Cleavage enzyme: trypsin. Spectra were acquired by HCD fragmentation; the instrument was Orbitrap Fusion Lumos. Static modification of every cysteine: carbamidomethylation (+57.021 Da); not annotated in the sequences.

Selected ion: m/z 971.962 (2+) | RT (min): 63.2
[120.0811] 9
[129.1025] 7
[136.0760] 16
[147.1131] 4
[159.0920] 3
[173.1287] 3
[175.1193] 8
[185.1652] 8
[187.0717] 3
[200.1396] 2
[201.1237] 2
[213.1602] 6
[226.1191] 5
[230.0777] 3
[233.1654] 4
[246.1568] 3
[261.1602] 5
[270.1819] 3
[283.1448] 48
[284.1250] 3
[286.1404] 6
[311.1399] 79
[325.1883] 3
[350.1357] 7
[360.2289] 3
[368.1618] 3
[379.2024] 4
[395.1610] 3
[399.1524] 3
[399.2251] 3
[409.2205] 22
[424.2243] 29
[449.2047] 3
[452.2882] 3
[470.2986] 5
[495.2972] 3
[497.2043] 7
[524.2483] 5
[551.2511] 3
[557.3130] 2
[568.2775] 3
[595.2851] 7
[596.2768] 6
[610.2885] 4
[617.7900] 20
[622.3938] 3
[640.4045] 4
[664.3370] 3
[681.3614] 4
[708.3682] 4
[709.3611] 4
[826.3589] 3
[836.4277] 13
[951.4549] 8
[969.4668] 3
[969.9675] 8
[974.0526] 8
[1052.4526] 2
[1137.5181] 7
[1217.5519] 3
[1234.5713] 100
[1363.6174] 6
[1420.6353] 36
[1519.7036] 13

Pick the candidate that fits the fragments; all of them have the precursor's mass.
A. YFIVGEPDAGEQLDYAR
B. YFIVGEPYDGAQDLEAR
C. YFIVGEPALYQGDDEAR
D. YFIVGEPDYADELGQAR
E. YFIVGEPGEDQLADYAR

Choose E, YFIVGEPGEDQLADYAR.

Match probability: 99%
Fragment assignments:
175.12 y1
246.16 y2
409.22 y3
524.25 y4
595.29 y5
708.37 y6
836.43 y7
951.45 y8
1137.52 y10
1234.57 y11
617.79 y11(2+)
1363.62 y12
1420.64 y13
1519.70 y14
311.14 b2
424.22 b3
709.36 b6
1217.55 b11-H2O
283.14 a2
681.36 a6
185.17 int(IV-CO)
187.07 int(GE)
213.16 int(IV)
233.17 int(FI-CO)
261.16 int(FI)
270.18 int(IVG)
284.13 int(GEP)
286.14 int(VGE)
350.14 int(ADY)
360.23 int(FIV)
399.15 int(PGED)
399.23 int(IVGE)
120.08 imm F
136.08 imm Y